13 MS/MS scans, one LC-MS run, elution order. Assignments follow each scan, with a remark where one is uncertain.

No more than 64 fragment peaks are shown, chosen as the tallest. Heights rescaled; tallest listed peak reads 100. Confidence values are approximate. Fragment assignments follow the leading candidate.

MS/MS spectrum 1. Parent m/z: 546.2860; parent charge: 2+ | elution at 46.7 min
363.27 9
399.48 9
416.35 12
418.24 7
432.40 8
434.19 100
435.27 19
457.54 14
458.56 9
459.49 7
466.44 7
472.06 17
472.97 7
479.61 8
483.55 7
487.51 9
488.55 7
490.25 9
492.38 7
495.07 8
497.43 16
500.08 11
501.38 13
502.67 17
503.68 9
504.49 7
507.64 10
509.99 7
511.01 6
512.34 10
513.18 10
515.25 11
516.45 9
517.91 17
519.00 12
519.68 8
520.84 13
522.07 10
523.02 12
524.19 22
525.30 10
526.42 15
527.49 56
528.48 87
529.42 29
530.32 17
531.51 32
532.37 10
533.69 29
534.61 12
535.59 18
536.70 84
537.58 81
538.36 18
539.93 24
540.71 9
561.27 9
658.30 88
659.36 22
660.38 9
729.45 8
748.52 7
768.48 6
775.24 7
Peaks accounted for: y3+ at 363.27 | y4+ at 434.19 | y4+ 13C at 435.27 | b2+ at 472.06 | b2+ 13C at 472.97 | a3+ at 515.25 | b4+ at 658.30 | b4+ 13C at 659.36 | b5+ at 729.45 | y7+ at 748.52
Potential peptides:
1) (+229.16)-NQAN(+0.98)ATSR (probable)

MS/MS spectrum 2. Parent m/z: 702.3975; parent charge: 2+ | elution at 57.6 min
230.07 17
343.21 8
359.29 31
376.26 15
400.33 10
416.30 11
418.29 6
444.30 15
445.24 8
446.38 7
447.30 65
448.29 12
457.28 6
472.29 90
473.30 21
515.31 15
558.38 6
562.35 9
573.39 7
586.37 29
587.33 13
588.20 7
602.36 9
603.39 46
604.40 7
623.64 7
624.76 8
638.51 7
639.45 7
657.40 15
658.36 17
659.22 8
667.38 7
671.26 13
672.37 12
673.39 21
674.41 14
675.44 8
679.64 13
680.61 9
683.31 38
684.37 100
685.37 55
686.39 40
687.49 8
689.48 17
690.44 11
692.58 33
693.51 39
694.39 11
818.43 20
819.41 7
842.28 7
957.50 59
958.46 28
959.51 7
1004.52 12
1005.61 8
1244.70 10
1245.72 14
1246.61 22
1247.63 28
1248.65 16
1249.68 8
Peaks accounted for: y1-NH3+ at 359.29 | y1+ at 376.26 | b2+ at 400.33 | y2+ at 447.30 | y2+ 13C at 448.29 | b3+ at 457.28 | a4+ at 558.38 | y3+ at 562.35 | b4+ at 586.37 | b4+ 13C at 587.33 | y4-NH3+ at 673.39 | precursor-H2O++ at 693.51 | y6+ at 818.43 | y6+ 13C at 819.41 | b7+ at 842.28 | b8+ at 957.50 | b8+ 13C at 958.46 | y8+ at 1004.52 | y8+ 13C at 1005.61
Potential peptides:
1) (+229.16)-GLGEGAQN(+0.98)AK(+229.16) (confident)

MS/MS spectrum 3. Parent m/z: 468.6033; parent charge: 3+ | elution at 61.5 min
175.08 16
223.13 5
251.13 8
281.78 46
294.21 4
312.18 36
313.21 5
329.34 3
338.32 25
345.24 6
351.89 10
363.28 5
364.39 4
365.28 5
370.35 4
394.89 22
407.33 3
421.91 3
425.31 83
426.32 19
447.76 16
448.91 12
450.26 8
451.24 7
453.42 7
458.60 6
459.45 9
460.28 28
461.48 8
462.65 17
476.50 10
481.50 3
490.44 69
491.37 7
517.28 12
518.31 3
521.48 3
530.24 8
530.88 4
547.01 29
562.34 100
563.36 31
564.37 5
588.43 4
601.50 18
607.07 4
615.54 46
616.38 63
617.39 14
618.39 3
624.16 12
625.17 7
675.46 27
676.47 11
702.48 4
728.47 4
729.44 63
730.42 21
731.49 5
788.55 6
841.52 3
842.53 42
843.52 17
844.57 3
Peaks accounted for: y1+ at 175.08 | y4++ at 281.78 | y2-H2O+ at 294.21 | y2+ at 312.18 | y5++ at 338.32 | b1+ at 345.24 | b5++ at 365.28 | y6++ at 394.89 | y3-H2O+ at 407.33 | b6++ at 421.91 | y3+ at 425.31 | y3+ 13C at 426.32 | b2+ at 460.28 | precursor-H2O+++ at 462.65 | b7++ at 490.44 | b3+ at 517.28 | b3+ 13C at 518.31 | b8++ at 547.01 | y4+ at 562.34 | y4+ 13C at 563.36 | b9++ at 615.54 | b4+ at 616.38 | b4+ 13C at 617.39 | y5+ at 675.46 | y5+ 13C at 676.47 | b5+ at 729.44 | b5+ 13C at 730.42 | y6+ at 788.55 | b6+ at 842.53 | b6+ 13C at 843.52
Potential peptides:
1) (+229.16)-DN(+0.98)GVLLHIHR (confident)

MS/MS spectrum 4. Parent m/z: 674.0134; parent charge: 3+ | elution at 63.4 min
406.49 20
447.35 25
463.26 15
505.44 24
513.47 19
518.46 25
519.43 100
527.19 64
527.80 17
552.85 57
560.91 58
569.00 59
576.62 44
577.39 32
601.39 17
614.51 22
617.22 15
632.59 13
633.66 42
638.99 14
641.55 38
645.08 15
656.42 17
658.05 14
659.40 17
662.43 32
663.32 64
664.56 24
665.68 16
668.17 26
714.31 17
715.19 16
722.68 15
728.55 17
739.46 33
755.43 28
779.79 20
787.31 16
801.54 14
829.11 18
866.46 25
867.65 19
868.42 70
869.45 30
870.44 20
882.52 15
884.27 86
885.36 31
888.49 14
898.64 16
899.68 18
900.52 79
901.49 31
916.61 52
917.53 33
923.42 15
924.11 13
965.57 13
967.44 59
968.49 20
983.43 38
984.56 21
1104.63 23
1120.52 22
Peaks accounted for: y4+ at 447.35 | b8-H2O++ at 518.46 | b8++ at 527.19 | y9++ at 560.91 | b4+ at 614.51 | b10++ at 641.55 | precursor-H2O+++ at 668.17 | b5+ at 728.55 | y6+ at 739.46 | b12++ at 787.31 | b14++ at 866.46 | y7+ at 868.42 | y7+ 13C at 869.45 | b7-H2O+ at 882.52 | b7+ at 900.52 | b7+ 13C at 901.49 | b15++ at 923.42 | y8+ at 967.44 | y8+ 13C at 968.49 | y9+ at 1120.52
Potential peptides:
1) (+229.16)-GITINTAH(+15.99)VEYETGNR (possible)

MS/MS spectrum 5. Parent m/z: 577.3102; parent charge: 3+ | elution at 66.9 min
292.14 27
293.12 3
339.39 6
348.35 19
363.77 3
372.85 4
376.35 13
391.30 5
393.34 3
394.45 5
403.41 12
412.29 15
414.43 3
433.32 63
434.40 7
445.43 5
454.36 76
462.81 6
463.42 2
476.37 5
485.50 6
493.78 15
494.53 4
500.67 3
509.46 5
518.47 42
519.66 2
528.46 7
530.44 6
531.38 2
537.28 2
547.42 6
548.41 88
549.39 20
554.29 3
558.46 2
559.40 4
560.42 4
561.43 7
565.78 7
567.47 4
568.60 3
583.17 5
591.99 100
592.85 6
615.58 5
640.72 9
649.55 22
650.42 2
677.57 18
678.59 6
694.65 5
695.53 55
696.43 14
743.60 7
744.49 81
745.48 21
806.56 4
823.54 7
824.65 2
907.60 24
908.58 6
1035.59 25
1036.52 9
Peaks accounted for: y4++ at 348.35 | b5++ at 372.85 | y1+ at 376.35 | y5++ at 412.29 | b2+ at 414.43 | y2+ at 433.32 | y2+ 13C at 434.40 | b6++ at 454.36 | y6++ at 493.78 | b7++ at 518.47 | b3+ at 528.46 | y3+ at 548.41 | y3+ 13C at 549.39 | y7++ at 558.46 | b8++ at 591.99 | b4+ at 615.58 | b9++ at 649.55 | y4+ at 695.53 | y4+ 13C at 696.43 | b5+ at 744.49 | b5+ 13C at 745.48 | y5+ at 823.54 | y5+ 13C at 824.65 | b6+ at 907.60 | b6+ 13C at 908.58 | b7+ at 1035.59 | b7+ 13C at 1036.52
Potential peptides:
1) (+229.16)-AINSEYQFN(+0.98)GK(+229.16) (probable)

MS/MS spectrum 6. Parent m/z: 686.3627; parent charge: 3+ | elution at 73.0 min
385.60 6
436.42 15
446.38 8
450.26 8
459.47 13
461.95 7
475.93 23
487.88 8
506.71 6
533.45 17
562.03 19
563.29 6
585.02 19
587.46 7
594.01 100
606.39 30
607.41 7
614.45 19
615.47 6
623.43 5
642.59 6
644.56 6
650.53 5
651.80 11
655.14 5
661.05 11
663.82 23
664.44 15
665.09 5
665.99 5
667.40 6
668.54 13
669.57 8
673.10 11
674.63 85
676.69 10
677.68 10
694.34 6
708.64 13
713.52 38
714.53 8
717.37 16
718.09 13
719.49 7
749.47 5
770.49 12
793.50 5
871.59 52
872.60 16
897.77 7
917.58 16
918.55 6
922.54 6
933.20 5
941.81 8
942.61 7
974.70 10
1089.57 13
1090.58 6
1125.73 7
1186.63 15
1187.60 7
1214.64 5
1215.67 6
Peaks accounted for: b7++ at 436.42 | y4+ at 446.38 | y8++ at 459.47 | y9++ at 487.88 | b9-H2O++ at 533.45 | b10-H2O++ at 562.03 | y11-H2O++ at 585.02 | y11++ at 594.01 | y5+ at 606.39 | y5+ 13C at 607.41 | b4+ at 614.45 | b4+ 13C at 615.47 | y12++ at 644.56 | b12-H2O++ at 661.05 | y13++ at 673.10 | b5+ at 713.52 | b5+ 13C at 714.53 | b13-H2O++ at 717.37 | y6+ at 719.49 | b6+ at 770.49 | b7+ at 871.59 | b7+ 13C at 872.60 | y8+ at 917.58 | y8+ 13C at 918.55 | b17-H2O++ at 933.20 | y9+ at 974.70 | y10+ at 1089.57 | y10+ 13C at 1090.58 | y11+ at 1186.63 | y11+ 13C at 1187.60
Potential peptides:
1) (+229.16)-IAAEVGTPDGPTIC(+57.02)SLAR (probable)

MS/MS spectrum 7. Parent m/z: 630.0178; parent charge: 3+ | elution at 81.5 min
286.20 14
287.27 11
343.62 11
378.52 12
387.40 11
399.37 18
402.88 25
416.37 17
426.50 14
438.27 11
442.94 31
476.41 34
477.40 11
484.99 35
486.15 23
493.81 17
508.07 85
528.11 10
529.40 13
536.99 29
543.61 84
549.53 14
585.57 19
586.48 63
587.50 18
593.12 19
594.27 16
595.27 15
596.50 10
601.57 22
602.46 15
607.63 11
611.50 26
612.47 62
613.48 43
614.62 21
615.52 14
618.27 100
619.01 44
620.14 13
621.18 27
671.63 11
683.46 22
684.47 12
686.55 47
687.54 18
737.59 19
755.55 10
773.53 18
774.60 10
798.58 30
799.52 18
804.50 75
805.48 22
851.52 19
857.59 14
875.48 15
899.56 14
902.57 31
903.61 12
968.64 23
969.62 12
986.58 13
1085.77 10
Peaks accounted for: y2-NH3+ at 286.20 | y3+ at 416.37 | b2+ at 476.41 | b2+ 13C at 477.40 | y9++ at 493.81 | y4+ at 529.40 | b8-H2O++ at 536.99 | y5+ at 612.47 | b11-H2O++ at 671.63 | y6+ at 683.46 | y6+ 13C at 684.47 | b4+ at 686.55 | b4+ 13C at 687.54 | b5-H2O+ at 755.55 | b5+ at 773.53 | b5+ 13C at 774.60 | y7+ at 798.58 | y7+ 13C at 799.52 | b14++ at 857.59 | y8+ at 899.56 | b6+ at 902.57 | b6+ 13C at 903.61 | y9+ at 986.58
Potential peptides:
1) (+229.16)-VFPLSESTDAT(-18.01)LLQR (possible)
2) (+229.16)-VFPLSEST(-18.01)DATLLQR (unlikely)
3) (+229.16)-VFPLSES(-18.01)TDATLLQR (unlikely)
4) (+229.16)-VFPLSESTD(-18.01)ATLLQR (unlikely)
Same sequence; the site is what is uncertain.

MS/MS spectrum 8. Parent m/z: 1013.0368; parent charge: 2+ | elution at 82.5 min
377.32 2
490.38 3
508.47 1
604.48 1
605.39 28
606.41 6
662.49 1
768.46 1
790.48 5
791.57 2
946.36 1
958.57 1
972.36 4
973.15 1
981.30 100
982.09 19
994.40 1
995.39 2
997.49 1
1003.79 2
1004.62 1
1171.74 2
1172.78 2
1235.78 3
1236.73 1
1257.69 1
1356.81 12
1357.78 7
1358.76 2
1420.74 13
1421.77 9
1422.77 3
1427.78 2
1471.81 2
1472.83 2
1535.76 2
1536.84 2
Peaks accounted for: b1+ at 377.32 | b2+ at 490.38 | b3+ at 605.39 | b3+ 13C at 606.41 | y6+ at 768.46 | b5+ at 790.48 | b5+ 13C at 791.57 | b7+ at 958.57 | y11+ at 1235.78 | y11+ 13C at 1236.73 | b10+ at 1257.69 | y13+ at 1420.74 | y13+ 13C at 1421.77 | b12+ at 1427.78 | y14+ at 1535.76 | y14+ 13C at 1536.84
Potential peptides:
1) (+229.16)-FIN(+0.98)GQPAGLEAVYLM(+15.99)R (confident)

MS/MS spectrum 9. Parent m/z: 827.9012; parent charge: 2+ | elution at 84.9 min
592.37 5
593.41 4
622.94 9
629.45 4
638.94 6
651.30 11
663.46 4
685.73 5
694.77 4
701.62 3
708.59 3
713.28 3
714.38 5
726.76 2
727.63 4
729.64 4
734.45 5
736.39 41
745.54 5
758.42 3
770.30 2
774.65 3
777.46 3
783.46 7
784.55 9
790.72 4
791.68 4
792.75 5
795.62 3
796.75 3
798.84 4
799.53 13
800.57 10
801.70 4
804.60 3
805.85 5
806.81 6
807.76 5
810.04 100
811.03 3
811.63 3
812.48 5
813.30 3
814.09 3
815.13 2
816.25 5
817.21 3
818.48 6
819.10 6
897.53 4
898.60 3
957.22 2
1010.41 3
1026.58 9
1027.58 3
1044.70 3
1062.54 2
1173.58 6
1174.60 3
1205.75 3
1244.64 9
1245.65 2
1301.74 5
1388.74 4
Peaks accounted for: y6+ at 629.45 | b5+ at 663.46 | b6+ at 734.45 | y7+ at 758.42 | b7+ at 897.53 | b7+ 13C at 898.60 | b8+ at 1026.58 | b8+ 13C at 1027.58 | b9+ at 1173.58 | b9+ 13C at 1174.60 | b10+ at 1244.64 | b10+ 13C at 1245.65 | b11+ at 1301.74 | b12+ at 1388.74
Potential peptides:
1) (+229.16)-GGVGYAYEFAGSTF (probable)

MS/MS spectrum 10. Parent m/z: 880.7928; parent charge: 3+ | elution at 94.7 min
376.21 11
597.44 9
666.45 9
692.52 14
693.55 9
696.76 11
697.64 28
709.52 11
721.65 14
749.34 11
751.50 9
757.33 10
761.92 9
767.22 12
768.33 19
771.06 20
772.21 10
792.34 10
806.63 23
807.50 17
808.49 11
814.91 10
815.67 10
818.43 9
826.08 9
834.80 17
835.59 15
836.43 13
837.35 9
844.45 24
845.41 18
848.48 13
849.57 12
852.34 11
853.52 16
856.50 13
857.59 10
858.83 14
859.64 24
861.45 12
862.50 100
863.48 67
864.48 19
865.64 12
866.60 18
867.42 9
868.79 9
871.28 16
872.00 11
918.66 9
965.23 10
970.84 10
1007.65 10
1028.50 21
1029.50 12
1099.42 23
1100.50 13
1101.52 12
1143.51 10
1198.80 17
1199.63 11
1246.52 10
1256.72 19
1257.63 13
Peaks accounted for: y1+ at 376.21 | y10++ at 692.52 | b10++ at 697.64 | y4+ at 709.52 | b11++ at 771.06 | b12++ at 806.63 | b5+ at 844.45 | y5+ at 856.50 | b16-H2O++ at 1007.65 | y7+ at 1028.50 | y7+ 13C at 1029.50 | b8+ at 1143.51 | b9+ at 1256.72 | b9+ 13C at 1257.63
Potential peptides:
1) (+229.16)-EWTTPEGLIHFAGDFTTMK(+229.16) isolated at M+1 (confident)

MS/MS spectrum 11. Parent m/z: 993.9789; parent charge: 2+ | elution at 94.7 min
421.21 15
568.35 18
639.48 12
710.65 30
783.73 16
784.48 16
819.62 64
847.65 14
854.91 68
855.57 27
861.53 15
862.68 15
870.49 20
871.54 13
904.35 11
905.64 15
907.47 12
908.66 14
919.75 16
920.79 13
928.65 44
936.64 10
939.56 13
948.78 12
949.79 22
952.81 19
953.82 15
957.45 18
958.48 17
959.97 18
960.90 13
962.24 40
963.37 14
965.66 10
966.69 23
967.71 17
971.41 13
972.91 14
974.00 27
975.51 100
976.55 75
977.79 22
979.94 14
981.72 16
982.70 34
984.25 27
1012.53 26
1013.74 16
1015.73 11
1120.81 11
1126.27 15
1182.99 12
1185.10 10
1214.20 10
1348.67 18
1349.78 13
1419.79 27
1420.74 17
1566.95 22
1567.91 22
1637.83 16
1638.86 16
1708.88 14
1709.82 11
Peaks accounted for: y4+ at 421.21 | y5+ at 568.35 | y6+ at 639.48 | b6+ at 861.53 | b7-H2O+ at 957.45 | b7+ at 975.51 | b7+ 13C at 976.55 | y9+ at 1012.53 | b10+ at 1348.67 | b10+ 13C at 1349.78 | b11+ at 1419.79 | b11+ 13C at 1420.74 | b12+ at 1566.95 | b12+ 13C at 1567.91 | b13+ at 1637.83 | b13+ 13C at 1638.86 | b14+ at 1708.88 | b14+ 13C at 1709.82
Potential peptides:
1) (+229.16)-C(+57.02)PDATSNPYLAFAAM(+15.99)L (probable)

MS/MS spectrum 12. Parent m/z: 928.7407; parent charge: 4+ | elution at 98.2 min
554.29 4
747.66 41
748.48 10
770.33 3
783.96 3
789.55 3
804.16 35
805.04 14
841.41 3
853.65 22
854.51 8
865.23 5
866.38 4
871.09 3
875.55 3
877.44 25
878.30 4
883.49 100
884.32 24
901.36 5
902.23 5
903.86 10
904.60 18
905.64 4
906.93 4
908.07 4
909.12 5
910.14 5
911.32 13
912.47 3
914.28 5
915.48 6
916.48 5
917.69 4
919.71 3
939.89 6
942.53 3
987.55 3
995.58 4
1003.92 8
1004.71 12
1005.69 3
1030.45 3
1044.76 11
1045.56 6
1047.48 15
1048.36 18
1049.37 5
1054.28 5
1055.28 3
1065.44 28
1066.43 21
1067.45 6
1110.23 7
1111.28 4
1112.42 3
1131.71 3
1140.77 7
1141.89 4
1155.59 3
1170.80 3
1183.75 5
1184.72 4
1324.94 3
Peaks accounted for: y11++ at 747.66 | y4+ at 770.33 | y12++ at 804.16 | b16++ or y13++ at 853.65 | b7+ at 865.23 | y5+ at 883.49 | y5+ 13C at 884.32 | b20-H2O++ at 1044.76 | b9-H2O+ or y17++ at 1047.48 | b9+ at 1065.44 | b9+ 13C at 1066.43 | y20++ at 1183.75
Potential peptides:
1) FQTSSWQSLPALSGQSEATVLPALESILQEHK(+229.16) (probable)

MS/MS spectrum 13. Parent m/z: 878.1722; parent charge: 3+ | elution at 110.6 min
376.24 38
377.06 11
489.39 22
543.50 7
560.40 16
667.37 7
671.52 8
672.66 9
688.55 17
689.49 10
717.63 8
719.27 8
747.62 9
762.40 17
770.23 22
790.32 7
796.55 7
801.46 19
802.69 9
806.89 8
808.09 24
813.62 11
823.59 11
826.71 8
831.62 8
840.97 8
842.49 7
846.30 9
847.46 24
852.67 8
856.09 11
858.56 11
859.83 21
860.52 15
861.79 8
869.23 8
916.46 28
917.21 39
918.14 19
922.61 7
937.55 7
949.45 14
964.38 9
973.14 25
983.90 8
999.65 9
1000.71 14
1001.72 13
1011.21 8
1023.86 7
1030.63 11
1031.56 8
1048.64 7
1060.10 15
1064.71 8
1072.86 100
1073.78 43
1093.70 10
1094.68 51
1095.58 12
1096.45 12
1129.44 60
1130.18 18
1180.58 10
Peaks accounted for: y1+ at 376.24 | y1+ 13C at 377.06 | y2+ at 489.39 | y3-NH3+ at 543.50 | y3+ at 560.40 | y4-NH3+ at 671.52 | y4+ at 688.55 | y4+ 13C at 689.49 | y13++ at 770.23 | y5+ at 801.46 | b14-H2O++ at 808.09 | b16++ at 916.46 | b17++ at 973.14 | y7+ at 1000.71 | b19++ at 1072.86 | b8+ at 1094.68 | b8+ 13C at 1095.58 | b20++ at 1129.44
Potential peptides:
1) (+229.16)-ETYN(+0.98)SLGVPIGATVQAIQAIK(+229.16) (likely)
2) (+229.16)-ETYNSLGVPIGATVQ(+0.98)AIQAIK(+229.16) (unlikely)
Same sequence; the site is what is uncertain.

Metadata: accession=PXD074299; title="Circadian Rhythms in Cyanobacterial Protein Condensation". The material is from Synechococcus elongatus PCC 7942 = FACHB-805. Sample conditions: strain: PCC 7942; time: dawn; extract: soluble supernatant fraction. Cleavage enzyme: trypsin. Instrument: Orbitrap Fusion Lumos; fragmentation: CID. The fragment scans are low resolution (about ±0.5 m/z).